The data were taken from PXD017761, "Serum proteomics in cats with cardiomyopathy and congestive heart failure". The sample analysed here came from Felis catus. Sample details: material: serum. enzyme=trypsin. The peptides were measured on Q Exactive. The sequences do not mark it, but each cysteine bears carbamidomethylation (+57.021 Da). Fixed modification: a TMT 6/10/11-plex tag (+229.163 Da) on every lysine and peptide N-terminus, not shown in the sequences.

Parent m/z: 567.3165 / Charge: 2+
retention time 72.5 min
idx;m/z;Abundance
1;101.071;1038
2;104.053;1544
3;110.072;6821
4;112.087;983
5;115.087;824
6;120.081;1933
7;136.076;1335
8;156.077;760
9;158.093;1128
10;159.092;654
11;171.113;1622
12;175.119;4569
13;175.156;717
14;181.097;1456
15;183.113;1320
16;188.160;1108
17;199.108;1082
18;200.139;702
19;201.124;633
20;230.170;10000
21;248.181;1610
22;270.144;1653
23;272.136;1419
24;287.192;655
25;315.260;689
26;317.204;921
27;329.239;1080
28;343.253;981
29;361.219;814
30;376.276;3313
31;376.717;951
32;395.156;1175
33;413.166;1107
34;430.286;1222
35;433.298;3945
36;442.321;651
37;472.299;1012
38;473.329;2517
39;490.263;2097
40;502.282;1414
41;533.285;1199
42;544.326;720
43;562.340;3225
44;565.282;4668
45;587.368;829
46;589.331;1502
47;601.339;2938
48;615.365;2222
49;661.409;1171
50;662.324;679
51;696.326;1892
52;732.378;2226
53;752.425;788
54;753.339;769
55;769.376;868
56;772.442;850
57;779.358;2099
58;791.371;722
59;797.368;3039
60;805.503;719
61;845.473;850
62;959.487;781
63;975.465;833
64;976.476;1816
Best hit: LEEMLNR
Chance of being right: 99%
Modified residues: only the fixed ones
Precursor mass error: +6.3 ppm
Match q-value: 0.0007
From protein: Serpin domain-containing protein (SERPINA4, A0ABI7Y024)
Protein positions: 354-360
Observed mass: 1132.618 Da
Stretches of unproven order: none
Marked peaks:
- 175.119: y1
- 533.285: y4
- 662.324: y5
- 791.371: y6
- 343.253: b1
- 472.299: b2
- 601.339: b3
- 732.378: b4
- 845.473: b5
- 158.093: y1-NH3
- 272.136: y2-NH3
- 315.260: a1
- 104.053: imm(M)
- 112.087: imm(R-NH3)
- 230.170: intact tag
Further peaks fit a co-eluting peptide: GYDMTIQVEGK [z=3] - y1 376.276, y2 433.298, y3 562.340, b3 565.282, y4 661.409, b4 696.326, b5 797.368